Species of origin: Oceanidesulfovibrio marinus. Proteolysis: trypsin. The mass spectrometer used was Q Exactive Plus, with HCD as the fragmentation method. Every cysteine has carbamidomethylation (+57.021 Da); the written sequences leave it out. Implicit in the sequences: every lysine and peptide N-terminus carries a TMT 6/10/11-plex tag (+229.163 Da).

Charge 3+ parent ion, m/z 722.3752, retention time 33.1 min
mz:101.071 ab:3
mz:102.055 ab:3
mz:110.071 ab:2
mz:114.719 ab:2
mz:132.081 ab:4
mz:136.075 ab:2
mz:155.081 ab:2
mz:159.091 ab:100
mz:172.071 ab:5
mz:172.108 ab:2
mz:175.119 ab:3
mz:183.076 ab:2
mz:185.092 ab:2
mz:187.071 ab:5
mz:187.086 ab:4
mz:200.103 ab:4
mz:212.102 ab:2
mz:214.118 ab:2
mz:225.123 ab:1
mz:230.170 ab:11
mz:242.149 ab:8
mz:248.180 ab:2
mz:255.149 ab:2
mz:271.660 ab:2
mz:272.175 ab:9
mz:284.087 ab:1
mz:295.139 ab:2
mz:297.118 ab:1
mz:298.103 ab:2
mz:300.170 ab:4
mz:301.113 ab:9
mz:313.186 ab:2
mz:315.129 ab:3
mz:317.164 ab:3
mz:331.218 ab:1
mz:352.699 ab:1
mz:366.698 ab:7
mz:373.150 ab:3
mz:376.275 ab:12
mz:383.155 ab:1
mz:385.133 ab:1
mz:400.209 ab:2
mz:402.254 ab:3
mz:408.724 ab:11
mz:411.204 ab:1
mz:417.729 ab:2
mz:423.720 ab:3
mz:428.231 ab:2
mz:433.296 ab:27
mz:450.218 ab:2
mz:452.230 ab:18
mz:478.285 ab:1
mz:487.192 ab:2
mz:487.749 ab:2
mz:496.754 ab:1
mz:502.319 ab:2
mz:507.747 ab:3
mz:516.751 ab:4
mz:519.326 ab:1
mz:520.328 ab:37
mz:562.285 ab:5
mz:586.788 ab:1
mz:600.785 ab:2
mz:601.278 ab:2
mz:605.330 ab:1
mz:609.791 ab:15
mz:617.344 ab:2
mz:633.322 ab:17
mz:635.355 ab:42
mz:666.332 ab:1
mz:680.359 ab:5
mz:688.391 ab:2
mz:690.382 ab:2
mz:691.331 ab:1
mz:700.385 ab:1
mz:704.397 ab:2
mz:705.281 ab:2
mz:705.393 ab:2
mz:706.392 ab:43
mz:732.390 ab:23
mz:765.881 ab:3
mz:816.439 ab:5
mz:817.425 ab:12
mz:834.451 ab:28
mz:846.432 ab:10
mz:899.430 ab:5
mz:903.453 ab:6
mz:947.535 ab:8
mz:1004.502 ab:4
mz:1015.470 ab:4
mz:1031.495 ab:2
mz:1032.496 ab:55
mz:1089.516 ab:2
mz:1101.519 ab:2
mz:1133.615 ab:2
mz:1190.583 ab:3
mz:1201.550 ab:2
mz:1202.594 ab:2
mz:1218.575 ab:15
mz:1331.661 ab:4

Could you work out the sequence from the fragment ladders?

The neutral mass of the precursor (m/z 722.3752, 3+) is 2164.104 Da.

y-ion ladder, read starting at the C-terminus, from H2O plus a proton (19.018):
y1 376.275: +357.257 = K(+229.16)
y2 433.296: +57.021 = G
y3 520.328: +87.032 = S
y4 635.355: +115.027 = D
y5 706.392: +71.037 = A
y6 834.451: +128.059 = Q
y7 947.535: +113.084 = L/I
y8 1133.615: +186.080 = W
The gap from the last y ion to the whole peptide (MH+) is 1031.50, which corresponds to unidentified residues

Start at 1.007 (a proton) and follow the b series from the N-terminus:
b1 331.218: +330.211 = T with the terminal +229.16
b2 402.254: +71.036 = A
b3 562.285: +160.031 = C(+57.02)
b4 633.322: +71.037 = A
b5 732.390: +99.068 = V
b6 846.432: +114.042 = N
b7 903.453: +57.021 = G
b8 1032.496: +129.043 = E
b9 1218.575: +186.079 = W
b10 1331.661: +113.086 = L/I

The matched peptide reads TACAVNGEWIQADSGK and has a calculated mass of 2164.099 Da. These steps cannot tell L from I.

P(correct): 99%
Peak annotations:
376.275  y1 +K
433.296  y2 +G
520.328  y3 +S
635.355  y4 +D
706.392  y5 +A
834.451  y6 +Q
417.729  y6^2
947.535  y7 +I
1133.615  y8 +W
331.218  b1 +T
402.254  b2 +A
562.285  b3 +C
633.322  b4 +A
732.390  b5 +V
846.432  b6 +N
903.453  b7 +G
1032.496  b8 +E
1218.575  b9 +W
1331.661  b10 +I
502.319  y3-H2O
617.344  y4-H2O
816.439  y6-H2O
817.425  y6-NH3
408.724  y6-H2O^2
1015.470  b8-NH3
1201.550  b9-NH3
605.330  a4
704.397  a5
1004.502  a8
1190.583  a9
172.071  internal NG
172.108  internal QA-CO
187.071  internal GE
200.103  internal QA
214.118  internal VN
242.149  internal IQ
272.175  internal WI-CO
300.170  internal WI
301.113  internal NGE
313.186  internal IQA
315.129  internal QAD
373.150  internal GEW
428.231  internal WIQ
487.192  internal NGEW
101.071  imm(Q)
102.055  imm(E)
159.091  imm(W)
230.170  cleaved tag